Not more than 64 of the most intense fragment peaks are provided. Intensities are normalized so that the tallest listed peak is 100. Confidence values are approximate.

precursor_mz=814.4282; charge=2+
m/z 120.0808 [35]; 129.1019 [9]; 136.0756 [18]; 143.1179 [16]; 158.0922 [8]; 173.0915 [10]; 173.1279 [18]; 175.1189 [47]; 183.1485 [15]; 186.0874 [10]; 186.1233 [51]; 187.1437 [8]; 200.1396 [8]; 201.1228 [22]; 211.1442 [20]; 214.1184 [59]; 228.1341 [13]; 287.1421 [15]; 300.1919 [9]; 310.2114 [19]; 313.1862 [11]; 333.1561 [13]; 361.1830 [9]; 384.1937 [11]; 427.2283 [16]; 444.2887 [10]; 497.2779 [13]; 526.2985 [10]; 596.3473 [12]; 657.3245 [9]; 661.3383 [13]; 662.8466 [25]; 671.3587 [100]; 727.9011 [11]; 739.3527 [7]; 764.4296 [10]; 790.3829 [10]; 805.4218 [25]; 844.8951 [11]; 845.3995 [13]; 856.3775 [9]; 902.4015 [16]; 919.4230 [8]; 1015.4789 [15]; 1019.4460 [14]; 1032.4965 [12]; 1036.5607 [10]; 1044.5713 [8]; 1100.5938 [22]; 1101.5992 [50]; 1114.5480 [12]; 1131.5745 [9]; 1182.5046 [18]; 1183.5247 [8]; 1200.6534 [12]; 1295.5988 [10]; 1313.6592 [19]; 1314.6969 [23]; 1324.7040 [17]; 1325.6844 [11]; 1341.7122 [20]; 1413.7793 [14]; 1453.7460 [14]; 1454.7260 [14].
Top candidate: (ac)-MIPIVIEESGRGER
Estimated probability: 99%
Chemical formula: C69H118N20O23S | Theoretical neutral mass: 1626.8399 Da | Precursor mass error: +1.2 ppm | Matched intensity: 39% | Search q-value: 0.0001 | Order taken from the database: S9-R11
What each peak is: 175.1189 [y1]; 361.1830 [y3]; 661.3383 [y6]; 790.3829 [y7]; 919.4230 [y8]; 1131.5745 [y10]; 1341.7122 [y12]; 671.3587 [y12²⁺]; 727.9011 [y13²⁺]; 287.1421 [b2]; 384.1937 [b3]; 497.2779 [b4]; 596.3473 [b5]; 1324.7040 [b12]; 662.8466 [b12²⁺]; 1453.7460 [b13]; 158.0922 [y1-NH3]; 902.4015 [y8-NH3]; 1015.4789 [y9-NH3]; 1114.5480 [y10-NH3]; 805.4218 [precursor-H2O²⁺]; 310.2114 [internal PIV]

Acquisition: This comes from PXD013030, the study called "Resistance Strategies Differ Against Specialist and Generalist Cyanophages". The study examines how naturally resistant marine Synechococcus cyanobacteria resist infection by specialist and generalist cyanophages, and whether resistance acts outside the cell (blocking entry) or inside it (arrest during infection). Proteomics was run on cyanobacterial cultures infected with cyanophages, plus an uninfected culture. Recorded for this sample: organism: Synechococcus; treatment: cyanophage infection. Proteolytic enzyme: trypsin. Instrument used: Q Exactive. Fragmentation used: HCD.